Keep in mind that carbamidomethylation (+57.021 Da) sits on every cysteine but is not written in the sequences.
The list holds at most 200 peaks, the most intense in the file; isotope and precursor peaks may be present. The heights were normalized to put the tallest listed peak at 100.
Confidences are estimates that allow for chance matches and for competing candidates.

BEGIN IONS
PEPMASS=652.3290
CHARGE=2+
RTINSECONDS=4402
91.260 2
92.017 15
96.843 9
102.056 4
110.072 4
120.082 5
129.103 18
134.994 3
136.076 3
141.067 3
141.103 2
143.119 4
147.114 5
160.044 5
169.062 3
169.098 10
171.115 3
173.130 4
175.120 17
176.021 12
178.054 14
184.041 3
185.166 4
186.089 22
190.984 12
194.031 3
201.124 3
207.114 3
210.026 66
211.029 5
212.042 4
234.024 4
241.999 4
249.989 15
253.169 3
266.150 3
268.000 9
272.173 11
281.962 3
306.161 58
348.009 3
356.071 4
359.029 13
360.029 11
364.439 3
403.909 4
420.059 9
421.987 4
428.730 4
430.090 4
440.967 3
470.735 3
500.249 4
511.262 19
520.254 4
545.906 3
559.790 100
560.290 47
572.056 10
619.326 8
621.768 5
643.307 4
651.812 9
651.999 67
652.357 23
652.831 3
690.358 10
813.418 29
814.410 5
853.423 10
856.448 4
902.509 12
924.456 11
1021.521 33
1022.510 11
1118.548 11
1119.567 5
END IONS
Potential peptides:
  ANPPAYAVVDMR 99%
Modifications: none
Calculated monoisotopic mass: 1302.6391 Da
Bonds covered: 9 of 11
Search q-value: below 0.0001
Neutral mass: 1302.643 Da
Order taken from the database: A1-N2, V9-D10
Ions assigned: {"175.120": "y1", "306.161": "y2", "520.254": "y4", "619.326": "y5", "690.358": "y6", "853.423": "y7", "924.456": "y8", "1021.521": "y9", "511.262": "y9++", "1118.548": "y10", "559.790": "y10++", "186.089": "b2", "169.062": "b2-NH3", "141.103": "internal PA-CO", "143.119": "internal AV-CO", "169.098": "internal PA", "171.115": "internal AV", "266.150": "internal PPA", "500.249": "internal PPAYA", "136.076": "Y immonium", "560.290": "y10++ M+1"}

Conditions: Protein digestion was performed with trypsin. Source instrument: Q Exactive.